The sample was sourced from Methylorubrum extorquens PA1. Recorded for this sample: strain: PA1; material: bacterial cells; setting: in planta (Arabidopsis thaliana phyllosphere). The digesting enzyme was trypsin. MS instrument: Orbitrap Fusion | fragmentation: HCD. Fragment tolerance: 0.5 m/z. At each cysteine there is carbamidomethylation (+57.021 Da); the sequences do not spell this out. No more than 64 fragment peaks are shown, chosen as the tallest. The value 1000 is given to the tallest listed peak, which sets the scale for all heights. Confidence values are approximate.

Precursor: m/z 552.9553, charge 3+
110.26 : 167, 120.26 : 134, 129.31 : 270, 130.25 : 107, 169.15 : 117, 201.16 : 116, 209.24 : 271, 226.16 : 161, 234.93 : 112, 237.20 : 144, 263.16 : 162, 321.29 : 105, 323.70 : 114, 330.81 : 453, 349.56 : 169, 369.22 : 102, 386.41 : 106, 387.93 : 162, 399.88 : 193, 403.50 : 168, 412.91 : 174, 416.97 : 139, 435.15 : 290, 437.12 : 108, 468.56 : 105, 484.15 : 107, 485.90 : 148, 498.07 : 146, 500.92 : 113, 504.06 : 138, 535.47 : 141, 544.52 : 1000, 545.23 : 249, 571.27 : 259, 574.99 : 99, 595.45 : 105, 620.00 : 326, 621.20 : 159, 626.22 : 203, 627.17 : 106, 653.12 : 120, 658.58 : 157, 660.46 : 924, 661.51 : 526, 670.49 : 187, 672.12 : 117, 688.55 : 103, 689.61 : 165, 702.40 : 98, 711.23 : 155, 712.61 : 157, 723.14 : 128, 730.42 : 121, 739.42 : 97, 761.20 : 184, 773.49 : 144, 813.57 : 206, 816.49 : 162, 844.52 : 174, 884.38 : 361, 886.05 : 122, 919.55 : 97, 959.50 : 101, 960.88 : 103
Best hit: HVAENFDAIPKPYR
Confidence: 99%
Modified residues: none; Calculated mass: 1655.8420 Da; Matched intensity: 26%
Interpreted peaks: 435.15: y3, 330.81: y5++, 773.49: y6, 844.52: y7, 959.50: y8, 711.23: y12++, 237.20: b2, 437.12: b4, 813.57: b7, 884.38: b8, 660.46: y5 or b12++, 120.26: imm. F